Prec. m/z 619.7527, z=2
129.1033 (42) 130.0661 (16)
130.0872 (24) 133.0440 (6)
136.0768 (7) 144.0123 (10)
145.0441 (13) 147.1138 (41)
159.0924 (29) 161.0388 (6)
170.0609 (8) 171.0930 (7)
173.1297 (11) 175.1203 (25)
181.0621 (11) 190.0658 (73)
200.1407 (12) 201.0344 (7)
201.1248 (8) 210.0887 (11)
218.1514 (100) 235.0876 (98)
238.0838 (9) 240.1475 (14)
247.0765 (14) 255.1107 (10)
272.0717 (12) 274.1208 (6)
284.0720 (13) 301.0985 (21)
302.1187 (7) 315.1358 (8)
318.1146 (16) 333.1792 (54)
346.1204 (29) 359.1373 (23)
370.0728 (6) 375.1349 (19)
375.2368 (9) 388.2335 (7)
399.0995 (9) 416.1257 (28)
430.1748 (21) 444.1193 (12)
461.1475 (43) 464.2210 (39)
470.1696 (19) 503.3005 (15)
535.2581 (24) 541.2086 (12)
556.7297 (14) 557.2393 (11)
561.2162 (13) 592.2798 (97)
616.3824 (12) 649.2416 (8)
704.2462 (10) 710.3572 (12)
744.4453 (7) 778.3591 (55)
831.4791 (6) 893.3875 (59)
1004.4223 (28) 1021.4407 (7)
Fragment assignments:
218.1514 y2
592.2798 y6
190.0658 a1
893.3875 y8
778.3591 y7
333.1792 y3
461.1475 b3
129.1033 y1-H2O
147.1138 y1
464.2210 y4
346.1204 b2
159.0924 Imm-W
1004.4223 y9-NH3
130.0872 y1-NH3
535.2581 y5
359.1373 int DWG
430.1748 int QDW
375.1349 int GAMD
318.1146 int AMD
247.0765 int MD
200.1407 y2-H2O
444.1193 b3-NH3
704.2462 b5
201.1248 y2-NH3
1021.4407 y9
133.0440 Imm-C(cam)
Rank 1: (cam)-C(cam)QDWGAMDAK
How sure: 75%
Alternative assignments: none of these (25%)
Precursor neutral mass: 1237.491 Da

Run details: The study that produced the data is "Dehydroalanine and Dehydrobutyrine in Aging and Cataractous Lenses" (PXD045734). Organism: Homo sapiens. Proteins were proteolysed with trypsin. Fragmentation was carried out by HCD, with Q Exactive as the instrument.